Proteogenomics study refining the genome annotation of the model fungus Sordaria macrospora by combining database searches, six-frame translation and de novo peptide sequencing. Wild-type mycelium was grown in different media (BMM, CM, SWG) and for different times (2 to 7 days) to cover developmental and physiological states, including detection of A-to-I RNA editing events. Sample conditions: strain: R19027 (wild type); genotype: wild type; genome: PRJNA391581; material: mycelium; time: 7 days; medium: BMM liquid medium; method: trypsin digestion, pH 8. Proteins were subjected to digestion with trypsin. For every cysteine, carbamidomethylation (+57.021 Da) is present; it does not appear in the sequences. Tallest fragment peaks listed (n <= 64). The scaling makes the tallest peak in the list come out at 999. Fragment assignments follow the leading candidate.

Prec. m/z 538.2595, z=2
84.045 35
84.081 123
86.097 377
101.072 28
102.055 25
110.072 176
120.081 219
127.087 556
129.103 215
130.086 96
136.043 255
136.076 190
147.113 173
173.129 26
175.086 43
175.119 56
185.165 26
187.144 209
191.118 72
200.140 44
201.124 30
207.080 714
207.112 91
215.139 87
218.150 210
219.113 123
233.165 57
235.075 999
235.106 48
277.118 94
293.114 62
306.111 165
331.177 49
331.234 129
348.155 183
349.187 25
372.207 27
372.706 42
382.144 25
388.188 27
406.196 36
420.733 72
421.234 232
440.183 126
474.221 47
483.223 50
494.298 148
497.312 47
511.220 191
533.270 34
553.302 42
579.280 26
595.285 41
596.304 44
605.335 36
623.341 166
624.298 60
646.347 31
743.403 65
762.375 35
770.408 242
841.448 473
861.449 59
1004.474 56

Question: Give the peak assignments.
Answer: y1 = 147.113; y2 = 218.150; y3 = 331.234; y4 = 494.298; y5 = 623.341; y6 = 770.408; y7 = 841.448; y8 = 1004.474; b2 = 235.075; b3 = 306.111; y1-H2O = 129.103; y1-NH3 = 130.086; y2-H2O = 200.140; y2-NH3 = 201.124; y5-H2O = 605.335; a2 = 207.080; AF-CO internal = 191.118; AF internal = 219.113; FE internal = 277.118; EY internal = 293.114; AFE internal = 348.155; M[Dioxidation]AF internal = 382.144; EYI-H2O internal = 388.188; EYI internal = 406.196; FEY internal = 440.183; AFEY internal = 511.220; immonium E-H2O = 84.045; immonium K-NH3 = 84.081; immonium L/I = 86.097; immonium E = 102.055; immonium F = 120.081; immonium Y = 136.076

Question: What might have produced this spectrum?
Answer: {"AM[Dioxidation]AFEYIAK": 0.90}

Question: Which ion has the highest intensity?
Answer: Peak at m/z 235.075, assigned b2: the first 2 residues (AM), charge 1+.

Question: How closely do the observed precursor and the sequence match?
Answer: That is an error of -1.1 ppm, since the calculated m/z is 538.2601.

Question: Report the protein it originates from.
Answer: Nucleoporin (SMACR_06686, A0A8S8ZEC8), residues 1156 to 1164.

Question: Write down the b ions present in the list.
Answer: b2 and b3.